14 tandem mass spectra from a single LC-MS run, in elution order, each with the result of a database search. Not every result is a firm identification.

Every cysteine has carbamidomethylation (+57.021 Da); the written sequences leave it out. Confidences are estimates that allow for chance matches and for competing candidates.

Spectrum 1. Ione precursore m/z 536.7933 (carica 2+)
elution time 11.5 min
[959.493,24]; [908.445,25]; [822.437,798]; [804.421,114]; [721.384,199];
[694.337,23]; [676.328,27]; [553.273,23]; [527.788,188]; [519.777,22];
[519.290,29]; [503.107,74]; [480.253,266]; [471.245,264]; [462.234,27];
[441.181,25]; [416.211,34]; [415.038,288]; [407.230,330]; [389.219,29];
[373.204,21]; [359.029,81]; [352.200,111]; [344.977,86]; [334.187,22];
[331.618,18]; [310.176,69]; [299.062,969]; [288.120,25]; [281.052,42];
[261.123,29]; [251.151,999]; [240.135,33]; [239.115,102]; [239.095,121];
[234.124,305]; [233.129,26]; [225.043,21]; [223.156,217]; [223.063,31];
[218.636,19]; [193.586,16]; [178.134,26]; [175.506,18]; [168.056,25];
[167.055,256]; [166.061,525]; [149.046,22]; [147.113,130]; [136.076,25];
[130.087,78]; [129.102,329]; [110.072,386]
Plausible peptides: not identified

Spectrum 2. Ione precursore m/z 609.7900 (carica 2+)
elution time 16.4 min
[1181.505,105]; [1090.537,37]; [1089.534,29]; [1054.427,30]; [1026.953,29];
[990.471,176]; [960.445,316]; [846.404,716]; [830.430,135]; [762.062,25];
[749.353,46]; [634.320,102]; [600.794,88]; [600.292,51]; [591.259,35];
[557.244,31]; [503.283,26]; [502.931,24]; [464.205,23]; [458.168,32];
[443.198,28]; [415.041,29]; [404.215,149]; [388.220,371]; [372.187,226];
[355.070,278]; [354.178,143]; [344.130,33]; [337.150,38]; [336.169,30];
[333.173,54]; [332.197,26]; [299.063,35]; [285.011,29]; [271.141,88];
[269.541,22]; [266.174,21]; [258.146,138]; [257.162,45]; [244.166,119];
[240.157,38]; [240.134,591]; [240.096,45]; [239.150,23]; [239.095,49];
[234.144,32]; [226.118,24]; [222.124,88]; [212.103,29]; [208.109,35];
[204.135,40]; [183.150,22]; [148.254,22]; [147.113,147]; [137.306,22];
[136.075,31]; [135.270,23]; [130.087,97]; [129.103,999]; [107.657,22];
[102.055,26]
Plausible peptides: {"EKNPDMVAGEK selected as M+1": 0.90}
Monoisotopic mass: 1216.5758 Da
Protein's organism: Homo sapiens
Ion assignments: a(1) (102.055), y(1)-H2O (129.103), y(1)-NH3 (130.087), y(1) (147.113), internal NP (212.103), b(2)-H2O (240.134), b(2) (258.146), y(3) (333.173), internal PDM (344.130), b(3)-H2O (354.178), b(3) (372.187), y(4) (404.215), internal PDMV (443.198), internal NPDM (458.168), y(5) (503.283), precursor-H2O^2 (600.292), precursor-H2O^2 iso1 (600.794), y(6) (634.320), y(7) (749.353), y(8) (846.404), y(9) (960.445)

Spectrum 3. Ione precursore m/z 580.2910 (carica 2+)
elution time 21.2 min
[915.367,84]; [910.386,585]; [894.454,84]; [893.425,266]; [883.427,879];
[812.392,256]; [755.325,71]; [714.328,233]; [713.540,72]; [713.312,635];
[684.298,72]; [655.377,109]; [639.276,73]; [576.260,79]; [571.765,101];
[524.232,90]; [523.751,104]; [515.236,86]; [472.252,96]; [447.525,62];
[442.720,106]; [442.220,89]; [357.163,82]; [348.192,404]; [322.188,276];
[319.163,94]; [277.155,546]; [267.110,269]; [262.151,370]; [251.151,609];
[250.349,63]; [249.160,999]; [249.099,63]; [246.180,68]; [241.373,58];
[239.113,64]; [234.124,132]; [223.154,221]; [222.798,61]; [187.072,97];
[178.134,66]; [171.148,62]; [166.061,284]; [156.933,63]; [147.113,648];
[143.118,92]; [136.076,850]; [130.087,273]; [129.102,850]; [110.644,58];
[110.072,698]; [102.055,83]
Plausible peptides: {"LYAVHQEGN[Deamidated]K": 0.95}
Monoisotopic mass: 1158.5669 Da
Precursor mass error: +0.4 ppm
Protein's organism: Homo sapiens
Ion assignments: immonium E (102.055), immonium H (110.072), y(1)-H2O (129.102), y(1)-NH3 (130.087), immonium Y (136.076), y(1) (147.113), internal EG (187.072), a(2) (249.160), b(2) (277.155), y(3) (319.163), b(3) (348.192), y(6)^2 (357.163), y(8)^2 (442.220), y(9)-NH3^2 (515.236), y(9)^2 (523.751), y(5) (576.260), y(6) (713.312), y(7) (812.392), y(8) (883.427)

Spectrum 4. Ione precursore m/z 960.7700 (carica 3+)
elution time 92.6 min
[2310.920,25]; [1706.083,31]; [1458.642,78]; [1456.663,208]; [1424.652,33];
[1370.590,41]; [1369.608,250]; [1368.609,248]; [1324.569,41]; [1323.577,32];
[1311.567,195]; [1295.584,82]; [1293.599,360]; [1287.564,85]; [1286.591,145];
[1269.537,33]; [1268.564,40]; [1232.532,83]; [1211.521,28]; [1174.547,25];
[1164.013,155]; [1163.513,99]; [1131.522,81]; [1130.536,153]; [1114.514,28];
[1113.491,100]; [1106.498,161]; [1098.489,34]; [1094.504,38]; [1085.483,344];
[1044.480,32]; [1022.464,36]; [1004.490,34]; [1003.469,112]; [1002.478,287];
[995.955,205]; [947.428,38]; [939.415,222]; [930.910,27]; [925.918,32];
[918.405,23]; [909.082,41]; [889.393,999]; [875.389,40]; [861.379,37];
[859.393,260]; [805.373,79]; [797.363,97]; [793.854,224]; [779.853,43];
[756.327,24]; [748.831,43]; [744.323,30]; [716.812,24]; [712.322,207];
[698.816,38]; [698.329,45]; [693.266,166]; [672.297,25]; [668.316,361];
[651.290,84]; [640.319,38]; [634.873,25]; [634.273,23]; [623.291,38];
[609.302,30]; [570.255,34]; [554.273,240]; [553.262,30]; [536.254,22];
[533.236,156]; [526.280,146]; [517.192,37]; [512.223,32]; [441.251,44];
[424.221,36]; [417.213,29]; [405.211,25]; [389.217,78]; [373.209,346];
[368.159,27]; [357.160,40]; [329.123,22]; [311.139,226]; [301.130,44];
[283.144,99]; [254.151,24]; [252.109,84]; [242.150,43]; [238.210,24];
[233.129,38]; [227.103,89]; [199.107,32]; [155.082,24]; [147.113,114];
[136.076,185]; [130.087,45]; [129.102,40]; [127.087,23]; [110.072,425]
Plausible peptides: {"VGPYHNPQETYHYYQLPVCCPEK selected as M+1": 0.90}
Monoisotopic mass: 2878.2843 Da
Protein's organism: Homo sapiens
Ion assignments: immonium H (110.072), internal GP-CO (127.087), a(2) (129.102), y(1)-NH3 (130.087), immonium Y (136.076), y(1) (147.113), internal GP (155.082), internal PE-CO (199.107), internal PE (227.103), internal QL (242.150), internal HN (252.109), b(3) (254.151), internal YH (301.130), internal PVC (357.160), y(3) (373.209), a(4) (389.217), internal YQL (405.211), b(4) (417.213), internal PYHN (512.223), internal PVCC (517.192), a(5) (526.280), y(4) (533.236), b(10)-H2O^2 (553.262), b(5) (554.273), a(6) (640.319), b(6)-NH3 (651.290), b(6) (668.316), y(5) (693.266), b(12)^2 (712.322), internal PQETYH (756.327), b(13)^2 (793.854), y(12)^2 (797.363), b(14)^2 (875.389), y(7) (889.393), b(15)-NH3^2 (930.910), b(15)^2 (939.415), b(16)^2 (995.955), y(8) (1002.478), b(9) (1022.464), b(17)^2 (1044.480), y(17)^2 (1106.498), y(9) (1130.536), y(18)^2 (1163.513), y(18)^2 iso1 (1164.013), b(11)-H2O (1268.564), b(11) (1286.591), y(10) (1293.599), y(11) (1456.663)

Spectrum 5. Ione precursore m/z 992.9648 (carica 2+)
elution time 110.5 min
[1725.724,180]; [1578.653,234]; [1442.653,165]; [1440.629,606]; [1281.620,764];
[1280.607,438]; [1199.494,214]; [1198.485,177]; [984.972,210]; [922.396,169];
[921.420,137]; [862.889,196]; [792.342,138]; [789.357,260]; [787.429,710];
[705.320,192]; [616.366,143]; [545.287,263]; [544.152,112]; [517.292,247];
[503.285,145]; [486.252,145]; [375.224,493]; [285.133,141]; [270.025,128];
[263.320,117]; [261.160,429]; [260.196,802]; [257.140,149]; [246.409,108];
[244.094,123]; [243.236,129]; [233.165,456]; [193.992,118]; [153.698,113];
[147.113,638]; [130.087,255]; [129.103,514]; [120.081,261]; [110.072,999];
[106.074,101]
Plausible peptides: {"LFFHCSQYN[Deamidated]GNLQDLK": 0.98}
Monoisotopic mass: 1983.9149 Da
Precursor mass error: +0.1 ppm
Protein's organism: Homo sapiens
Ion assignments: immonium H (110.072), immonium F (120.081), y(1)-H2O (129.103), y(1)-NH3 (130.087), y(1) (147.113), a(2) (233.165), internal QD (244.094), internal FH-CO (257.140), y(2) (260.196), b(2) (261.160), internal FH (285.133), y(3) (375.224), y(4)-NH3 (486.252), y(4) (503.285), a(4) (517.292), b(4) (545.287), y(5) (616.366), b(5) (705.320), y(7) (787.429), y(13)^2 (789.357), b(6) (792.342), y(14)^2 (862.889), b(9) (1198.485), b(9) iso1 (1199.494), y(11) (1280.607), y(12) (1440.629), b(14) (1725.724)

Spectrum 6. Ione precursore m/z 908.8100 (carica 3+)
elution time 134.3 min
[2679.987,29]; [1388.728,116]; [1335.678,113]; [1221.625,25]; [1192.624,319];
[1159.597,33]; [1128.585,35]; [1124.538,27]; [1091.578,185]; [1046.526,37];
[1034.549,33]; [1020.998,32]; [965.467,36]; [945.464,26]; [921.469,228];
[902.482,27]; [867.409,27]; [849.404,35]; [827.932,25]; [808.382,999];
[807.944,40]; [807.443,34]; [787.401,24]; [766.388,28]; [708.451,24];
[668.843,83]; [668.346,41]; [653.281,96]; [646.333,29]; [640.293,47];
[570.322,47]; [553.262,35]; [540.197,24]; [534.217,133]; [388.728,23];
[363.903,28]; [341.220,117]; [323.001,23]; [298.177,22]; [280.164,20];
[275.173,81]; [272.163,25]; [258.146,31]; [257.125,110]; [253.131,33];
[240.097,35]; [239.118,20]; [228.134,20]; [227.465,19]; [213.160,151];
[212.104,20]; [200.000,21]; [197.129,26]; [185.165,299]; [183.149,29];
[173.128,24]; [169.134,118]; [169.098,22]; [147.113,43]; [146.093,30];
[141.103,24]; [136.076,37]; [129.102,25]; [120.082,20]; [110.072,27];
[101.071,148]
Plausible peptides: {"LVQQTILCHQNPVTGLLPASYDQK selected as M+1": 0.85}
Monoisotopic mass: 2722.4112 Da
Protein's organism: Homo sapiens
Ion assignments: immonium Q (101.071), immonium H (110.072), y(1)-H2O (129.102), immonium Y (136.076), internal PA-CO (141.103), y(1) (147.113), internal PA (169.098), internal PV-CO (169.134), a(2) (185.165), internal PV (197.129), internal NP (212.104), b(2) (213.160), internal VQ (228.134), internal QQ (257.125), y(2)-NH3 (258.146), internal TGL (272.163), y(2) (275.173), internal PVT-H2O (280.164), internal PVT (298.177), b(3) (341.220), internal PASYD (534.217), internal CHQN (540.197), y(4) (553.262), b(5) (570.322), y(5) (640.293), b(11)^2 (668.346), b(11)^2 iso1 (668.843), y(7) (808.382), precursor-H2O^3 (902.482), y(8) (921.469), y(18)^2 (1020.998), y(9) (1034.549), y(10) (1091.578), y(11) (1192.624), b(10) (1221.625), b(11) (1335.678), y(13) (1388.728)

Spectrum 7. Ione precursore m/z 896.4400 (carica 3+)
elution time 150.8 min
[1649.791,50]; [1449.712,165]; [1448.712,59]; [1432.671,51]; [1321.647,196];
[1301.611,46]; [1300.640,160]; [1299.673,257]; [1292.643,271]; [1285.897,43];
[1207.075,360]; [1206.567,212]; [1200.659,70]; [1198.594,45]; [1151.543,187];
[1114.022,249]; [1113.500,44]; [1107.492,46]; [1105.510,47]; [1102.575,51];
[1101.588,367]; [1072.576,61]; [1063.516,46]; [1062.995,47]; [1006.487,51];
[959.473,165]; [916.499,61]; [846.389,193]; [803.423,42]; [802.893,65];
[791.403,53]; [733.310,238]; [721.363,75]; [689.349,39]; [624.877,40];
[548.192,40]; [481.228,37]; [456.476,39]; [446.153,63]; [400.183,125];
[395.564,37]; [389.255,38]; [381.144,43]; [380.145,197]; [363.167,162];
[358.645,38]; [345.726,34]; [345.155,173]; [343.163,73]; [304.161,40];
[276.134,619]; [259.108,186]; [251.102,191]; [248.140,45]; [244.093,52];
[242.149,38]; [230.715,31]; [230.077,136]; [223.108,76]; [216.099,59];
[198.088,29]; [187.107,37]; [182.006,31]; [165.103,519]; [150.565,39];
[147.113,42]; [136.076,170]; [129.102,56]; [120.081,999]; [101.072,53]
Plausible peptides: {"FQSVTNTMESIQGLSSWCIENKK": 0.90}
Monoisotopic mass: 2686.2731 Da
Precursor mass error: +9.3 ppm
Protein's organism: Homo sapiens
Ion assignments: immonium Q (101.072), immonium F (120.081), y(1)-H2O (129.102), y(1) (147.113), a(2) (248.140), b(2)-NH3 (259.108), b(2) (276.134), b(3)-H2O (345.155), b(3) (363.167), y(3) (389.255), y(6) (791.403), y(7)-H2O (959.473), y(18)^2 (1062.995), b(10)-H2O (1107.492), y(9) (1151.543), y(21)^2 (1206.567), y(21)^2 iso1 (1207.075), y(11) (1321.647), y(12)-NH3 (1432.671), y(12) (1449.712)

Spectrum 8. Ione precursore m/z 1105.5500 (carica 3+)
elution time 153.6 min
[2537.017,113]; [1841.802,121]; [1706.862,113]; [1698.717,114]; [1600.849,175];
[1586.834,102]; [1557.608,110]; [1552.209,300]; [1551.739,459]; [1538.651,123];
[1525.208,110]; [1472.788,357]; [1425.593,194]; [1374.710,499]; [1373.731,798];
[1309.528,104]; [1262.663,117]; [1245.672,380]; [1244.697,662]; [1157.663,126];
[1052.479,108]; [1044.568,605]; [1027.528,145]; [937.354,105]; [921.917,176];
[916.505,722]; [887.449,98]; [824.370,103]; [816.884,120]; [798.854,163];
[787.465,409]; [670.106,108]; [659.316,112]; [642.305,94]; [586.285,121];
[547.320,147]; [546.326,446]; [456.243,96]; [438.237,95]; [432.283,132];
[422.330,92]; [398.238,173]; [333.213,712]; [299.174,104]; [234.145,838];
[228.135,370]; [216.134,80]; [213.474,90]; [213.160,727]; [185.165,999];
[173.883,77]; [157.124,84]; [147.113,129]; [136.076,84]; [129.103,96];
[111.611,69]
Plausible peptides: {"LVSSSN[Deamidated]AMENASHQASVQVESLQEQLNVVSK": 0.35, "LVSSSNAMEN[Deamidated]ASHQASVQVESLQEQLNVVSK": 0.30, "LVSSSNAMENASHQ[Deamidated]ASVQVESLQEQLNVVSK": 0.20}
Protein's organism: Homo sapiens
Ion assignments, taking the likeliest candidate: y(1)-H2O (129.103), y(1) (147.113), a(2) (185.165), b(2) (213.160), y(2)-H2O (216.134), internal VQ (228.135), y(2) (234.145), y(3) (333.213), y(4) (432.283), b(5)-H2O (456.243), y(5) (546.326), b(7)-H2O (642.305), y(7) (787.465), y(8) (916.505), b(18)^2 (921.917), y(9) (1044.568), y(10) (1157.663), y(11) (1244.697), y(12) (1373.731), y(13) (1472.788), y(29)^2 (1551.739), y(14) (1600.849)

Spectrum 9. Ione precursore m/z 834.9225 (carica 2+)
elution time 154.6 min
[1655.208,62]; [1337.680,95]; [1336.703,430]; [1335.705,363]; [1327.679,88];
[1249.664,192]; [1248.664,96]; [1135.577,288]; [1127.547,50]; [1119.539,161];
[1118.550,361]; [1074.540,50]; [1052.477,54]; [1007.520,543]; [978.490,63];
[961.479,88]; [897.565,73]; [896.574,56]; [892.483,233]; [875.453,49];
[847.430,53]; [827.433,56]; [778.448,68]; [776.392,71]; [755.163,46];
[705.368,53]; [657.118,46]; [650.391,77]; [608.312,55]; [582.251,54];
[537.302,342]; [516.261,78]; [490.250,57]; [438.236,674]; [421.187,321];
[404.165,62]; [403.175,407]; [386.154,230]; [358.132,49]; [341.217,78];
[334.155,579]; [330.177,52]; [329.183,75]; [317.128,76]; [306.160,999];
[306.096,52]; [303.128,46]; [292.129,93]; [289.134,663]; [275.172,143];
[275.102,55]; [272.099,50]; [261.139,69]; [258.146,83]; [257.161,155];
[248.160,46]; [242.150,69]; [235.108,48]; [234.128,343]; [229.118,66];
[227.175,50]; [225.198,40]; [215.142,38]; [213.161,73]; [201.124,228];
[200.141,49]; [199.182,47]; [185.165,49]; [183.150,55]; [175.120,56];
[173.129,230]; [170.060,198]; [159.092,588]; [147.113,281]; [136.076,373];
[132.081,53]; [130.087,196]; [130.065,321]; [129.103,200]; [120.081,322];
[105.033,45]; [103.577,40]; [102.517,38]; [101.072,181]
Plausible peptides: {"WFSIQN[Deamidated]NQLVYQK": 0.95}
Monoisotopic mass: 1667.8308 Da
Precursor mass error: -0.2 ppm
Protein's organism: Homo sapiens
Ion assignments: immonium Q (101.072), immonium F (120.081), y(1)-H2O (129.103), y(1)-NH3 (130.087), immonium Y (136.076), y(1) (147.113), immonium W (159.092), internal SI-CO (173.129), internal LV-CO (185.165), internal SI (201.124), internal LV (213.161), internal FS (235.108), internal IQ (242.150), y(2)-H2O (257.161), y(2)-NH3 (258.146), y(2) (275.172), internal YQ (292.129), a(2) (306.160), internal SIQ (329.183), b(2) (334.155), internal QLV (341.217), b(3)-H2O (403.175), b(3) (421.187), y(3) (438.236), b(4)-H2O (516.261), y(4) (537.302), y(5) (650.391), y(6) (778.448), y(7)-NH3 (875.453), y(7) (892.483), y(8) (1007.520), y(9)-NH3 (1118.550), y(9) (1135.577), y(10) (1248.664), y(11) (1335.705), y(11) iso1 (1336.703)

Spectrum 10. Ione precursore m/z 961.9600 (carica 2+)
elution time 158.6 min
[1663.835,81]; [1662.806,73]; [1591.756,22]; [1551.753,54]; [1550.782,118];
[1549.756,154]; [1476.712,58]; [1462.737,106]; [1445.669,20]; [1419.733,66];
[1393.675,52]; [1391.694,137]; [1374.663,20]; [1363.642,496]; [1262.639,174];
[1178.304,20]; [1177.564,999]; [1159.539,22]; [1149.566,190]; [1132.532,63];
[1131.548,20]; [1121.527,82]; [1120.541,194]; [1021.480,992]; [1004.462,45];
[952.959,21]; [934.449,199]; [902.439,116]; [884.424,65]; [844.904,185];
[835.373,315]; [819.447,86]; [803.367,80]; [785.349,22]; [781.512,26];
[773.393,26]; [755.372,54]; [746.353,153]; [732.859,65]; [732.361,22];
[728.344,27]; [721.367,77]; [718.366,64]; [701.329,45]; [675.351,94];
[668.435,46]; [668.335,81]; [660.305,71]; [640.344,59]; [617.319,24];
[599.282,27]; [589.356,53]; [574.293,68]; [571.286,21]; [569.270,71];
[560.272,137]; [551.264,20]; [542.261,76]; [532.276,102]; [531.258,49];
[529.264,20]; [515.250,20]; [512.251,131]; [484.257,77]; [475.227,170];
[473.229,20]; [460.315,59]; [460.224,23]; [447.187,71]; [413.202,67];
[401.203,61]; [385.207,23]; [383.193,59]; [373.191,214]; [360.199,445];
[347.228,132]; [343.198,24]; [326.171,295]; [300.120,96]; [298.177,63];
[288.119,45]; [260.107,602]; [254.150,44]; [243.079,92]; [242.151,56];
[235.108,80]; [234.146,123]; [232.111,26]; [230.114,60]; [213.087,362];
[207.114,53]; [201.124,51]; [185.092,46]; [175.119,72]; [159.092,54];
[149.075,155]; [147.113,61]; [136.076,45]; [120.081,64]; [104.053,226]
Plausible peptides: {"MQLSAELQSDTEEILSK selected as M+1": 0.90}
Monoisotopic mass: 1920.9350 Da
Protein's organism: Homo sapiens
Ion assignments: immonium M (104.053), y(1) (147.113), a(2) (232.111), y(2) (234.146), b(2)-NH3 (243.079), b(2) (260.107), internal SAE (288.119), y(3) (347.228), b(3) (373.191), internal LSAE (401.203), b(4) (460.224), y(4) (460.315), b(5) (531.258), y(5) (589.356), b(6) (660.305), b(7)-H2O (755.372), b(7) (773.393), y(7) (819.447), b(8)-NH3 (884.424), precursor-NH3^2 (952.959), y(10)-H2O (1131.548), y(10)-NH3 (1132.532), y(10) (1149.566), y(11) (1262.639), y(12)-NH3 (1374.663), y(12) (1391.694), y(13) (1462.737), y(14) (1549.756)
Likely also present: FSPDLWGVSVCTVDGQR (2+), giving y(1) (175.119), b(2) (235.108), y(3) (360.199), b(4) (447.187), y(4) (475.227), b(5) (560.272), y(5) (574.293), b(6) (746.353), y(7) (835.373), b(8) (902.439), y(8) (934.449), y(9) (1021.480), y(10) (1120.541), y(11) (1177.564), y(12) (1363.642), y(14) (1591.756)

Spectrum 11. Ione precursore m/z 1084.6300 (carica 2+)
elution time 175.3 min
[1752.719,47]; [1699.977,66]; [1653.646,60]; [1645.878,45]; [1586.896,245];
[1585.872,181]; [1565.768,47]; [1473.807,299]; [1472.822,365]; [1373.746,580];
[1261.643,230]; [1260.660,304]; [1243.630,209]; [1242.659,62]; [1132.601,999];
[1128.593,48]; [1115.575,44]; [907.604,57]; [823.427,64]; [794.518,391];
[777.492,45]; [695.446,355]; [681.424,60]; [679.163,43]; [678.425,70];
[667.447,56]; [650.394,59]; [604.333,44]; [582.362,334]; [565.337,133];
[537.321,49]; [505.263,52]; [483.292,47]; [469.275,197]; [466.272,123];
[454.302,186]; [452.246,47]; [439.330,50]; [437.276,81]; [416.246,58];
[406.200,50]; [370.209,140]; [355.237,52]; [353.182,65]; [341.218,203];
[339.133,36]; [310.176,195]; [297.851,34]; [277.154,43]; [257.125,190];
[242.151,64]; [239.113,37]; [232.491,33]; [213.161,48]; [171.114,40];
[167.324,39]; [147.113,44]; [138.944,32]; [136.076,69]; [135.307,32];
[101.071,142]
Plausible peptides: {"VLQQLLVLQPEQQLNIYK selected as M+1": 0.90}
Monoisotopic mass: 2166.2412 Da
Protein's organism: Homo sapiens
Ion assignments: immonium Q (101.071), immonium Y (136.076), y(1) (147.113), b(2) (213.161), internal LQ (242.151), internal QQ (257.125), internal IY (277.154), y(2) (310.176), b(3) (341.218), internal QLL (355.237), internal LQQ (370.209), internal LLVL (439.330), b(4)-NH3 (452.246), internal QLLV (454.302), b(4) (469.275), internal LQQL (483.292), b(5)-NH3 (565.337), b(5) (582.362), y(5) (650.394), a(6) (667.447), b(6)-NH3 (678.425), b(6) (695.446), b(7)-NH3 (777.492), b(7) (794.518), b(8) (907.604), y(9)-NH3 (1115.575), y(9) (1132.601), y(10)-H2O (1242.659), y(10)-NH3 (1243.630), y(10) (1260.660), y(11) (1373.746), y(12) (1472.822), y(13) (1585.872)

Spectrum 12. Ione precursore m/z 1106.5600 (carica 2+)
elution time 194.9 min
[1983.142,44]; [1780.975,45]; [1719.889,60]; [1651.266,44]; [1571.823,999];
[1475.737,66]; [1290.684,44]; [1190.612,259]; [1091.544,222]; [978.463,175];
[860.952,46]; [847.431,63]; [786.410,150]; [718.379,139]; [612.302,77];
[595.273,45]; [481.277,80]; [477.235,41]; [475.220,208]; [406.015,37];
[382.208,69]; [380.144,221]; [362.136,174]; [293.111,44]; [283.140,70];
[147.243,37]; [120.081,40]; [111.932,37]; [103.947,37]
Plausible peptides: {"EYSLFPGQVVIMEGINTTGR selected as M+1": 0.90}
Monoisotopic mass: 2210.1042 Da
Protein's organism: Homo sapiens
Ion assignments: immonium F (120.081), internal PGQ (283.140), b(2) (293.111), b(3)-H2O (362.136), b(3) (380.144), internal PGQV (382.208), b(4)-H2O (475.220), internal PGQVV (481.277), y(7) (718.379), y(15)^2 (786.410), y(8) (847.431), y(9) (978.463), y(10) (1091.544), y(11) (1190.612), y(15) (1571.823)

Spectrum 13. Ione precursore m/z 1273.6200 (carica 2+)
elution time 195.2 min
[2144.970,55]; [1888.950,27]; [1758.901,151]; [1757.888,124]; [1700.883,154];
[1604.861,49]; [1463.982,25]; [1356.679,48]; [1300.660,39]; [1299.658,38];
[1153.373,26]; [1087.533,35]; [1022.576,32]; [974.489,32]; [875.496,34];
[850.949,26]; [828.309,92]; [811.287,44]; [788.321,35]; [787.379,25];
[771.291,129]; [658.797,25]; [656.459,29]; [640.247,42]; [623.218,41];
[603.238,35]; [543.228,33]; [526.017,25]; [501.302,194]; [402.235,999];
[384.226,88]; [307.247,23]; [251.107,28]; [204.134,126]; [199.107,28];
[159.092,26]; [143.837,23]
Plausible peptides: {"GQGNWNMGPPGGLQEFNFIVPTGK selected as M+1": 0.90}
Monoisotopic mass: 2544.2220 Da
Protein's organism: Homo sapiens
Ion assignments: immonium W (159.092), internal PT (199.107), y(2) (204.134), y(4)-H2O (384.226), y(4) (402.235), y(5) (501.302), b(5) (543.228), b(6)-NH3 (640.247), b(7)-NH3 (771.291), b(7) (788.321), b(8)-NH3 (828.309), y(16)^2 (850.949), y(8) (875.496), y(9) (1022.576), y(16) (1700.883), y(17) (1757.888), y(17) iso1 (1758.901), y(18) (1888.950)

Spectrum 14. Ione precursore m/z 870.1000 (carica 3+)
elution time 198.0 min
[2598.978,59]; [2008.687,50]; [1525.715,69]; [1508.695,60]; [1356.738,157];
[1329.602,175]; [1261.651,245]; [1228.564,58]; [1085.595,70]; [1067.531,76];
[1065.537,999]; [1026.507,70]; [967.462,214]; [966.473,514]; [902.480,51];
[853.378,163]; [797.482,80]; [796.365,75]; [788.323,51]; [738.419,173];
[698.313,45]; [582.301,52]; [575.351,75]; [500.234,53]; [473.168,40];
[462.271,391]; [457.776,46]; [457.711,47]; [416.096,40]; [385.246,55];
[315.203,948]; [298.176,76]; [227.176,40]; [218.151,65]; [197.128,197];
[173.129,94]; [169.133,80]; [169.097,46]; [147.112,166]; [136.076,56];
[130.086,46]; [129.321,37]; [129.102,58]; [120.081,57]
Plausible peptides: {"Q[Deamidated]FASLEHGIVPVTSDCQYLFPAK": 0.75, "QFASLEHGIVPVTSDCQYLFPAK selected as M+1": 0.25}
Protein's organism: Homo sapiens
Ion assignments, taking the likeliest candidate: immonium F (120.081), y(1)-H2O (129.102), y(1)-NH3 (130.086), immonium Y (136.076), y(1) (147.112), internal PA (169.097), internal VP-CO (169.133), internal VP (197.128), y(2) (218.151), y(3)-NH3 (298.176), y(3) (315.203), y(4) (462.271), internal PVTSD (500.234), y(5) (575.351), y(6) (738.419), b(7)-H2O (796.365), b(8)-H2O (853.378), y(17)^2 (966.473), b(9)-NH3 (967.462), y(8) (1026.507), b(10)-H2O (1065.537), y(10) (1228.564), b(12)-H2O (1261.651), y(11) (1329.602), y(13)-NH3 (1508.695), y(13) (1525.715)

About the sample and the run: Species sampled: Homo sapiens. Sample details: strain: MCF7; material: cell line. Proteolytic enzyme: trypsin. Fragmentation = HCD.